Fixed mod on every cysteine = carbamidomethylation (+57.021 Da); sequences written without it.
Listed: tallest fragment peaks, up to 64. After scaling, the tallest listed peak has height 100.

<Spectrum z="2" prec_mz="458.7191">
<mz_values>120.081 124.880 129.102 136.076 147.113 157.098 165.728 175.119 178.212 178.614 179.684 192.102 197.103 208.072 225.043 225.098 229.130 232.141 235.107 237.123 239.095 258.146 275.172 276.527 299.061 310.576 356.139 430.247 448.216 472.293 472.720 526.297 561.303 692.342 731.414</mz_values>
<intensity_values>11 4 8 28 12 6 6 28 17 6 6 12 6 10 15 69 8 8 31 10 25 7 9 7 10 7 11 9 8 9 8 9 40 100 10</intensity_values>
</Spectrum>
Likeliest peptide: SHMISEGR - almost certain
Modified residues: none
Chemical formula: C36H61N13O13S
Theoretical neutral mass: 915.4233 Da
Precursor error: +0.4 ppm
Matched intensity: 47%
Backbone bonds with an ion: 5 of 7
Specificity: one end was not made by the enzyme
Stretches of unproven order: S1-H2, S5-E6
Annotation:
y6: 692.34
b2: 225.10
y5: 561.30
y1: 175.12
b3: 356.14
y2: 232.14
y4: 448.22
a2: 197.10

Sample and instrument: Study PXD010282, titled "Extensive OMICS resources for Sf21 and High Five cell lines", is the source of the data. Species in the dataset: Spodoptera frugiperda and Trichoplusia ni. The sample: strain: High Five; material: cells; extract: tryptic peptides, high pH reversed-phase prefractionated; method: MaxQuant Andromeda peak list, HCD FTMS. Digestion of the proteins employed trypsin. Multiply charged fragments may be listed at their singly charged m/z, since the data were charge-deconvoluted.